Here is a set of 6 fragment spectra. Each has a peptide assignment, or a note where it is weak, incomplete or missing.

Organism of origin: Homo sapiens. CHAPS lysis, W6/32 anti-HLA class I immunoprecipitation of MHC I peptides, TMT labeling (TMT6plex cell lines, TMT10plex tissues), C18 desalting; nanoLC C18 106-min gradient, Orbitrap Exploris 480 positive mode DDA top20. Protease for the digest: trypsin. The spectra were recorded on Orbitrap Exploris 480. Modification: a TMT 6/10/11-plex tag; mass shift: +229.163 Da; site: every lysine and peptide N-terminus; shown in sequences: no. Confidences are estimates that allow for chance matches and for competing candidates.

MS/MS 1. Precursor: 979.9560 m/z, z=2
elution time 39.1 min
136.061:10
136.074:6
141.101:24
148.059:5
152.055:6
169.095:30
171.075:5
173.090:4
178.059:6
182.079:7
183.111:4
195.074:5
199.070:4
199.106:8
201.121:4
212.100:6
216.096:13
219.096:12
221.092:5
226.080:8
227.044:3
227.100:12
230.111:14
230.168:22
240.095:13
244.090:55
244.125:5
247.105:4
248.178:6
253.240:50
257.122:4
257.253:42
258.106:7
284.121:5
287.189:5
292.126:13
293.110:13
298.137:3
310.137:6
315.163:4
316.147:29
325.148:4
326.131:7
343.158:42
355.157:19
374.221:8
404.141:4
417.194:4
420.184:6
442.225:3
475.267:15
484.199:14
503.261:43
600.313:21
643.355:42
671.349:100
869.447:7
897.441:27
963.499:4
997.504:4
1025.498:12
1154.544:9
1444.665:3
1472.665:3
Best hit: GSEPAPEQESTEATPAE
Assignment confidence: confident
Matched intensity: 45%; Cleavages seen: 12 of 16; Organism: Homo sapiens
Marked peaks:
  148.059 y1
  219.096 y2
  230.168 whole tag
  287.189 b1
  298.137 y3-H2O
  316.147 y3
  355.157 int. PEQ
  374.221 b2
  417.194 y4
  475.267 a3
  484.199 int. PEQE
  503.261 b3
  600.313 b4
  643.355 a5
  671.349 b5
  869.447 a7
  897.441 b7
  997.504 a8
  1025.498 b8
  1154.544 b9

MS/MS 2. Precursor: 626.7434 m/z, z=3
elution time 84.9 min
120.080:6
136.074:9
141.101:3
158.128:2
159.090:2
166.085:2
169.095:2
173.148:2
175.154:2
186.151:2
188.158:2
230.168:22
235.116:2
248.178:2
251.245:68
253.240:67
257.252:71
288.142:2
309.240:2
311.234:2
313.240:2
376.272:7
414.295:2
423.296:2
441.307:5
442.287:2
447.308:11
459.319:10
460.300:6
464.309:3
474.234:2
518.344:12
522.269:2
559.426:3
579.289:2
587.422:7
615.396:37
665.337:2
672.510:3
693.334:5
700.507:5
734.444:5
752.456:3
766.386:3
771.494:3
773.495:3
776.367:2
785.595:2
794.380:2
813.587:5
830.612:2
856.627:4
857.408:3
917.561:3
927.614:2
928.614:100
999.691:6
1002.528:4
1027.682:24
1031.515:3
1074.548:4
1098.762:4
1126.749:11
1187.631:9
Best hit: KLLDVVHPAAK
Assignment confidence: confident
Matched intensity: 42%; Cleavages seen: 10 of 10; Organism: Homo sapiens
Marked peaks:
  230.168 whole tag
  376.272 y1
  447.308 y2
  518.344 y3
  559.426 a1
  587.422 b1
  615.396 y4
  672.510 a2
  700.507 b2
  752.456 y5
  785.595 a3
  813.587 b3
  928.614 b4
  999.691 a5
  1027.682 b5
  1126.749 b6

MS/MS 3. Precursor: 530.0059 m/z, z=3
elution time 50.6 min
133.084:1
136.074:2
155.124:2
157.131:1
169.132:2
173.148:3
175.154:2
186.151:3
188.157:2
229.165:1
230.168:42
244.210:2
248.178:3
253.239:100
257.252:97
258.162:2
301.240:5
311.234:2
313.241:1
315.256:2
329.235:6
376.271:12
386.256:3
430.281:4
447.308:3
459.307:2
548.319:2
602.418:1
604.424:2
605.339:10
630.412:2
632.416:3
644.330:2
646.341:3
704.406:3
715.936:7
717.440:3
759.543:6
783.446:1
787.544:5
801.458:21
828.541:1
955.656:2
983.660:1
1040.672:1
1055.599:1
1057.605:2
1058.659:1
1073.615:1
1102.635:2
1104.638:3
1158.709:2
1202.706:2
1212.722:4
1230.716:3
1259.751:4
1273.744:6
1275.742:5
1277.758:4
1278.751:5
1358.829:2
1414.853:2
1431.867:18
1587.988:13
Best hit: VTKPVGGDK
Assignment confidence: confident
Matched intensity: 30%; Cleavages seen: 7 of 8; Organism: Homo sapiens
Marked peaks:
  230.168 whole tag
  301.240 a1
  329.235 b1
  376.271 y1
  430.281 b2
  548.319 y3
  605.339 y4
  704.406 y5
  759.543 a3
  783.446 y6-H2O
  801.458 y6
  955.656 a5
  983.660 b5
  1040.672 b6
  1158.709 y7
  1212.722 b8
  1259.751 y8
  1587.988 precursor

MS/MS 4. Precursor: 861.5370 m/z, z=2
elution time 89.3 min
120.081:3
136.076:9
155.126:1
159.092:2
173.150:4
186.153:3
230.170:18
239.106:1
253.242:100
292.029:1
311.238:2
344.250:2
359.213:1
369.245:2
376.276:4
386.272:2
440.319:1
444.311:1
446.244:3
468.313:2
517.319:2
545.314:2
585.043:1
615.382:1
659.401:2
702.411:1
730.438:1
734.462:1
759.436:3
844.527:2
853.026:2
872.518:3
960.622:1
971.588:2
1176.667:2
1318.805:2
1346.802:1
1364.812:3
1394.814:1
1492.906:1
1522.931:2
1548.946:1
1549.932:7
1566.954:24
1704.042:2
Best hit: RVFSGLVSTGLK
Assignment confidence: leaning
Marked peaks:
  120.081 imm. F
  230.170 whole tag
  376.276 y1
  386.272 b1
  468.313 b2-NH3
  615.382 b3-NH3
  702.411 b4-NH3
  734.462 y5
  759.436 b5-NH3
  853.026 precursor-NH3 2+
  872.518 b6-NH3
  971.588 b7-NH3
  1318.805 y11-H2O
  1346.802 b11

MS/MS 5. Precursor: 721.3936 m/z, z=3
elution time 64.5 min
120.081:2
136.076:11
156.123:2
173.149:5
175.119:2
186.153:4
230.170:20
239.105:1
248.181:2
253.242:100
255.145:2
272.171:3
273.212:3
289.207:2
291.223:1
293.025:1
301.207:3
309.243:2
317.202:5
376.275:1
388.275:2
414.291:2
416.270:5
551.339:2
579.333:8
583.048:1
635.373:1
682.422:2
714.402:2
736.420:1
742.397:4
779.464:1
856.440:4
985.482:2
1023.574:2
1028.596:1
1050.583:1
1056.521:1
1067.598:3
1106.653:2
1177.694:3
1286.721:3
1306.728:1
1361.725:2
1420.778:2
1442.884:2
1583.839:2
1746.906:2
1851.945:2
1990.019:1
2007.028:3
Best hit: SVYYNEATGGKYVPR
Assignment confidence: confident
Matched intensity: 36%; Cleavages seen: 9 of 14; Organism: Homo sapiens
Marked peaks:
  136.076 imm. Y
  175.119 y1
  230.170 whole tag
  255.145 y2-NH3
  272.171 y2
  289.207 a1
  317.202 b1
  388.275 a2
  416.270 b2
  551.339 a3
  579.333 b3
  635.373 int. GGKY
  714.402 a4
  742.397 b4
  856.440 b5
  985.482 b6
  1056.521 b7
  1106.653 y8
  1177.694 y9
  1306.728 y10
  1420.778 y11
  1583.839 y12
  1746.906 y13

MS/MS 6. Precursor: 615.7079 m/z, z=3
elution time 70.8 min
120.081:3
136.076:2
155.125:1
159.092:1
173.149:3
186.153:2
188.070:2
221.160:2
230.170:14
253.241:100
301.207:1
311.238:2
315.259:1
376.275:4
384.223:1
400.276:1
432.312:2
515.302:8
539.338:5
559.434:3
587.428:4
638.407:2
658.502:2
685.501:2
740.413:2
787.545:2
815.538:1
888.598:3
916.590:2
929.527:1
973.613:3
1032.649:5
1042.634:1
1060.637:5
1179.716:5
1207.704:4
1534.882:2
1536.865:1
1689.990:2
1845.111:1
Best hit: KVETFSGVYK
Assignment confidence: fairly confident
Matched intensity: 26%; Cleavages seen: 6 of 9; Organism: Homo sapiens
Marked peaks:
  120.081 imm. F
  136.076 imm. Y
  230.170 whole tag
  376.275 y1
  539.338 y2
  559.434 a1
  587.428 b1
  638.407 y3
  658.502 a2
  787.545 a3
  815.538 b3
  916.590 b4
  929.527 y6
  1179.716 a7
  1207.704 b7
  1845.111 precursor